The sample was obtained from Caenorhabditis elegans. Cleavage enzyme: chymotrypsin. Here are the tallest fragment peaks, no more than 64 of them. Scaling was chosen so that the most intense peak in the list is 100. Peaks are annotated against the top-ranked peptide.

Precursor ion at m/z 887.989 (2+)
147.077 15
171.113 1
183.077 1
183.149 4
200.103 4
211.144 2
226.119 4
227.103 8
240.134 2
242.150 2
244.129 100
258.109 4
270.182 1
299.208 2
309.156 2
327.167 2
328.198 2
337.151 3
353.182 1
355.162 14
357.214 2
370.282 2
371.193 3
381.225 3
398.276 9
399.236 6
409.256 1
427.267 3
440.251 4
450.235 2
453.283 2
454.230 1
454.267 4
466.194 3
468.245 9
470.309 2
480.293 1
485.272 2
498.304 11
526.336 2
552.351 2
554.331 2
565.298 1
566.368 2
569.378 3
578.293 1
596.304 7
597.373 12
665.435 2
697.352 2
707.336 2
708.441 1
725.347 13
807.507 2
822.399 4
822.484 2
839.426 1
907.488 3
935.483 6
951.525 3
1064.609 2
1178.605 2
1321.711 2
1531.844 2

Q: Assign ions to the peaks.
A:
147.077 → y_1 +Q
244.129 → y_2 +P
357.214 → y_3 +L
454.267 → y_4 +P
1178.605 → y_11
200.103 → b_2 +AQ
328.198 → b_3 +K
399.236 → b_4 +A
498.304 → b_5 +V
597.373 → b_6 +V
822.484 → b_9 +PGA
951.525 → b_10 +E
1064.609 → b_11 +I
1321.711 → b_13 +QE
1531.844 → b_15 +PL
226.119 → y_2-18
227.103 → y_2-17
565.298 → y_5-18
935.483 → y_8-18
183.077 → b_2-17
381.225 → b_4-18
480.293 → b_5-18
470.309 → a_5
569.378 → a_6
171.113 → internal AV
183.149 → internal PL-28
211.144 → internal PL
242.150 → internal IQ
258.109 → internal QE
270.182 → internal AVV
299.208 → internal KAV
337.151 → internal QEP-18
353.182 → internal EIQ-18
355.162 → internal QEP
371.193 → internal EIQ
398.276 → internal KAVV
427.267 → internal QKAV
468.245 → internal IQEP
596.304 → internal PGAEIQ

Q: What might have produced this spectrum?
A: AQKAVVPGAEIQEPLPQ
Confidence in the match: 99%

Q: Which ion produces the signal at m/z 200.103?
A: m/z 200.103 is labelled b_2, which refers to the first 2 residues (AQ), charge 1+.